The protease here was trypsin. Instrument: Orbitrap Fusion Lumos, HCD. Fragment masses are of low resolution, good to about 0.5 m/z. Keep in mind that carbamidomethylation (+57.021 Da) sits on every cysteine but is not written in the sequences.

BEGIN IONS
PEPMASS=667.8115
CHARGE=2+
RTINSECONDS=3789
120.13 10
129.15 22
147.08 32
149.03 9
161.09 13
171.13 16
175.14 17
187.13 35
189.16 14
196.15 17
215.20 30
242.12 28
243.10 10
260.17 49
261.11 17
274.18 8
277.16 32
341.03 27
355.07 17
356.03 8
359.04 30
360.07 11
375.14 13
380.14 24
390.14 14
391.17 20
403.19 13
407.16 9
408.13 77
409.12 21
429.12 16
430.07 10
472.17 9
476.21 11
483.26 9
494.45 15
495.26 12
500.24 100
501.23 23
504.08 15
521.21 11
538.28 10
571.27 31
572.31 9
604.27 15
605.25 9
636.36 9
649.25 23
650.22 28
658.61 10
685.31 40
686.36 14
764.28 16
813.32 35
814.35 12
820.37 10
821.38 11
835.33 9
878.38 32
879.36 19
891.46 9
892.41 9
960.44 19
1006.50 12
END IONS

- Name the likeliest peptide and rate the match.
  TSADFQNAPPMR [99%]

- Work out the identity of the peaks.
  y_4 (500.24), b_3 (260.17), y_6 (685.31), y_7 (813.32), y_5 (571.27), b_6 (650.22), b_3-H2O (242.12), y_4 isotope (501.23), y_8 (960.44), y_1 (175.14), b_7 (764.28), b_2-H2O (171.13), b_5-H2O (504.08), b_2 (189.16), y_6 isotope (686.36), y_3 (403.19), b_4 (375.14), a_2 (161.09), y_7 isotope (814.35), y_9++ (538.28), immonium F (120.13), y_5 isotope (572.31), b_8 (835.33), y_7++ (407.16)

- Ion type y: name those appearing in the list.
  y1, y3, y4, y5, y6, y7, y8 and y9.

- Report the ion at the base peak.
  The peak at m/z 500.24 comes from y_4, that is, the last 4 residues (PPMR), charge 1+.

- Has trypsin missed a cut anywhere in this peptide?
  No site was missed.